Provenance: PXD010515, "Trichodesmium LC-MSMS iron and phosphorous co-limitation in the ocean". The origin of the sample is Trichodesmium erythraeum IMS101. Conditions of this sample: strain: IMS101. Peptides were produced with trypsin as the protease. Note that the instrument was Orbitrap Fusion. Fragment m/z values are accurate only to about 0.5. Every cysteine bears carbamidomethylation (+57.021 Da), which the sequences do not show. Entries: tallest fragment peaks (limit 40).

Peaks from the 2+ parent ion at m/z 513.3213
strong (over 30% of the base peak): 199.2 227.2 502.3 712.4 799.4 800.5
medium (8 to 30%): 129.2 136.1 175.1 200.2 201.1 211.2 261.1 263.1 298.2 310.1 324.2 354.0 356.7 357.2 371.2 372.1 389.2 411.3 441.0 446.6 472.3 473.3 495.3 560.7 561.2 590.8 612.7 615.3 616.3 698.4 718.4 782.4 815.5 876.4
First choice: LISPLLQNK
Posterior probability: 99%
Calculated monoisotopic mass: 1024.6281 Da | Explained intensity: 55% | Bond coverage: 6 of 8 | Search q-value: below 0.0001 | Taxon: Trichodesmium erythraeum | Order not shown by the fragments: N8-K9
Assignments:
ion	m/z
a2	199.2
b2	227.2
y2	261.1
y6(2+)	356.7
y3-H2O	371.2
y3-NH3	372.1
y3	389.2
b4	411.3
y4	502.3
y5	615.3
y5 M+1	616.3
y6	712.4
y7-NH3	782.4
y7	799.4
y7 M+1	800.5